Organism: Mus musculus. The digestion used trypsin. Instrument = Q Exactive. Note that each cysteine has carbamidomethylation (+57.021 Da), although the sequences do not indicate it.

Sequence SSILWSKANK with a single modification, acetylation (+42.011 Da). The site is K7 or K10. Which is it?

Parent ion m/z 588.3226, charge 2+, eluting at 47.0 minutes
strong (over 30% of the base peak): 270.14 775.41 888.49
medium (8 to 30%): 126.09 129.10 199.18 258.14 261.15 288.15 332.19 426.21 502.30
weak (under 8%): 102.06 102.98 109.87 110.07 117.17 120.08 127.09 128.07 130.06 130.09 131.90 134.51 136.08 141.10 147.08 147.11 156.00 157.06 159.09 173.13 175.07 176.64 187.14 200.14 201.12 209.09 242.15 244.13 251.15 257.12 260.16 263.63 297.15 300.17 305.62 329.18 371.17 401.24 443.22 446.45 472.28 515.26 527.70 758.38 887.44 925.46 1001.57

When tested against y1 at 147.11, y2 at 261.15 and y3 at 332.19, the placement at K7 holds and the placement at K10 does not. The modified site is K7, giving SSILWSK(ac)ANK.

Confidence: almost certain
Assigned peaks: 126.09 = immonium K(ac)-NH3, 129.10 = y1-H2O, 130.09 = y1-NH3, 147.08 = a2, 147.11 = y1, 157.06 = b2-H2O, 159.09 = immonium W, 173.13 = SI-CO internal, 175.07 = b2, 201.12 = SI internal, 242.15 = K(ac)A internal, 244.13 = y2-NH3, 258.14 = SK(ac) internal, 260.16 = a3, 261.15 = y2, 270.14 = b3-H2O, 288.15 = b3, 300.17 = LW internal, 329.18 = SK(ac)A internal, 332.19 = y3, 401.24 = b4, 443.22 = SK(ac)AN internal, 502.30 = y4, 515.26 = WSK(ac)A internal, 758.38 = y6-NH3, 775.41 = y6, 888.49 = y7, 1001.57 = y8